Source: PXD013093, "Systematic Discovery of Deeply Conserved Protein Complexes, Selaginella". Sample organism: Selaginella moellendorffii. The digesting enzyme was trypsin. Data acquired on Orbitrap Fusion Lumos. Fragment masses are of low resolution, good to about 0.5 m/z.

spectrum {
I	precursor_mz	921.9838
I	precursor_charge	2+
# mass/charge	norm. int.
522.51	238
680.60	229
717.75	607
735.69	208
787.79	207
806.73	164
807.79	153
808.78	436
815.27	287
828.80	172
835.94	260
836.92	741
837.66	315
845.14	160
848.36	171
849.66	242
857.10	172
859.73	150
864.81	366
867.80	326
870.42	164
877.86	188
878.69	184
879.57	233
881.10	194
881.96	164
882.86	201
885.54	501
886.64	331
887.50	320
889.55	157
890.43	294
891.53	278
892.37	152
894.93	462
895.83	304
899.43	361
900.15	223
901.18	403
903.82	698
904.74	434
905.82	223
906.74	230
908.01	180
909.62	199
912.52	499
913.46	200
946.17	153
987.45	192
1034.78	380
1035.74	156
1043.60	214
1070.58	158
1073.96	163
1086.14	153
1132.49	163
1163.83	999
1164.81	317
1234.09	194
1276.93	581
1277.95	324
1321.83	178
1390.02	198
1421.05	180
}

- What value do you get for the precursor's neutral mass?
  The m/z less the proton mass (1.00728), all multiplied by 2, is 1841.953 Da.

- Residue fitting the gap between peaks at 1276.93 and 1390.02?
  It works out to 113.09, which fits leucine or isoleucine (L/I) (residue mass 113.08).

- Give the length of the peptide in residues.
  The peptide has 17 residues.

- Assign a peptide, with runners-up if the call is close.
  1. AVGPELIENNANVVEFK	0.99

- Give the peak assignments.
  y4 522.51 | y6 735.69 | y7 806.73 | y9 1034.78 | y10 1163.83 | y11 1276.93 | y12 1390.02 | y14^2+ 808.78 | b7 680.60 | b13 1321.83 | b14 1421.05 | b9-NH3 906.74 | y9 M+1 1035.74 | y10 M+1 1164.81 | y11 M+1 1277.95

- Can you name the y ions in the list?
  y4, y6, y7, y9, y10, y11, y12 and y14.

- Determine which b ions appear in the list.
  b7, b13 and b14.

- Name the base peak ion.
  m/z 1163.83: y10, the last 10 residues (ENNANVVEFK), charge 1+.